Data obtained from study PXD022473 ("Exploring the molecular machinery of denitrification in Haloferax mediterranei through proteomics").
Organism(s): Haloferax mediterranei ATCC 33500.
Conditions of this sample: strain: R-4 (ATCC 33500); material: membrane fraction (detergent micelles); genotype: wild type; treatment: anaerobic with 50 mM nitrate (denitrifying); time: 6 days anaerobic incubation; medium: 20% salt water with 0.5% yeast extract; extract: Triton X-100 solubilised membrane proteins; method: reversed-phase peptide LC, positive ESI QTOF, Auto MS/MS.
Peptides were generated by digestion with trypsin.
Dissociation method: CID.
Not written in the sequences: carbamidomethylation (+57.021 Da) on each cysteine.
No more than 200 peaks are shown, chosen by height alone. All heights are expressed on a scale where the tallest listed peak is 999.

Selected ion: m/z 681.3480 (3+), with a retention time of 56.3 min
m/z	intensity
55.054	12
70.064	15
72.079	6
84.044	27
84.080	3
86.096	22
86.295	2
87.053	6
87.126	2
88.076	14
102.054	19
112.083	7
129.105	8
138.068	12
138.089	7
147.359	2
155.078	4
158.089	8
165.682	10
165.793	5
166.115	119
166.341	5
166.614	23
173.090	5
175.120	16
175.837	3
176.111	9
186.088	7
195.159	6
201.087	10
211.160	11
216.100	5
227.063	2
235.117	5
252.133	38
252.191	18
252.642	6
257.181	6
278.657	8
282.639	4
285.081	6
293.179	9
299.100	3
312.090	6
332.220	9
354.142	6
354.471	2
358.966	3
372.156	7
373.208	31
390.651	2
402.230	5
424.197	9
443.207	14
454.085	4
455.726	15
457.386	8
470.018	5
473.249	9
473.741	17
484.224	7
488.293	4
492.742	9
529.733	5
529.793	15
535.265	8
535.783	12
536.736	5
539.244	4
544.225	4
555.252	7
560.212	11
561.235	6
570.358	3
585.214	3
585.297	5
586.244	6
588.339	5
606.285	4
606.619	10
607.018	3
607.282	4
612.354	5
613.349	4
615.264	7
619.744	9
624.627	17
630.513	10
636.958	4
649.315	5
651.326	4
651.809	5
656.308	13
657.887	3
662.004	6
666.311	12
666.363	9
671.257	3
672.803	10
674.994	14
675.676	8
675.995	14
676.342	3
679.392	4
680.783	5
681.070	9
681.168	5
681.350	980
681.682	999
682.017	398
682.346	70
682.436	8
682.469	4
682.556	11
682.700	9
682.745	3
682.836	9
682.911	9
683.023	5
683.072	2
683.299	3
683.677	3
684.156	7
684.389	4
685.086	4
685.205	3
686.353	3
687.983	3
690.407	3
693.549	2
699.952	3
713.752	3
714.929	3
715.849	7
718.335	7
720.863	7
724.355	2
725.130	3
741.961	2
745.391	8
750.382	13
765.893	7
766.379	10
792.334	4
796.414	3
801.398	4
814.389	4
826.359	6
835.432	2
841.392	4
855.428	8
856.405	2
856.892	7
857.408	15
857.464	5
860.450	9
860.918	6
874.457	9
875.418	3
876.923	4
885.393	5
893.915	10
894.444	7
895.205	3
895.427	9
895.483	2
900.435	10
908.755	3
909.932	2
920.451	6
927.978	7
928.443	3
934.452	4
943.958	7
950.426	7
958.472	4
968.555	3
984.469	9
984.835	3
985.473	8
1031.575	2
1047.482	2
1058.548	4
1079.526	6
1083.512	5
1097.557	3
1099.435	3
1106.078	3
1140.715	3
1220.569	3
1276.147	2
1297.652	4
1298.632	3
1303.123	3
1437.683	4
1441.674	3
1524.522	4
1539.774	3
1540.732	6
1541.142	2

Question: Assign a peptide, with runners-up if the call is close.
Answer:
1) VREQVENELAELEGDRR, confident

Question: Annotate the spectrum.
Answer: Imm-V (72.079); Imm-E-H2O (84.044); Imm-L/I (86.096); y1-NH3 (158.089); y2^2 (166.115); y1 (175.120); y4^2 (252.133); y6^2 (373.208); y8^2 (473.249); b8-NH3^2 (484.224); b8^2 (492.742); y9^2 (529.793); y10-H2O^2 (585.297); b5 (612.354); b11^2 (649.315); y11^2 (651.326); precursor-NH3^3 (675.676); precursor^3 (681.350); precursor^3 iso1 (681.682); precursor^3 iso2 (682.017); precursor^3 iso3 (682.346); y12^2 (715.849); b6-NH3 (724.355); y6 (745.391); b7 (855.428); b15^2 (856.405); y7-NH3 (857.408); y7 (874.457); y15^2 (893.915); y8-NH3 (928.443); b16^2 (934.452); b8 (984.469); b8 iso1 (985.473); y9 (1058.548); b9-H2O (1079.526); b9 (1097.557); b11 (1297.652); b13 (1539.774)

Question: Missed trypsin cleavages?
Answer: 2 altogether: after R2 and R16.

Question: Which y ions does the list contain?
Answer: y1, y2, y4, y6, y7, y8, y9, y11, y12 and y15.

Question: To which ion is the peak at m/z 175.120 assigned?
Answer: Identity of m/z 175.120: y1 - the last residue (R), charge 1+.

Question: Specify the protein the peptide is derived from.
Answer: A-type ATP synthase subunit E (atpE, I3R1C8), residues 85 to 101.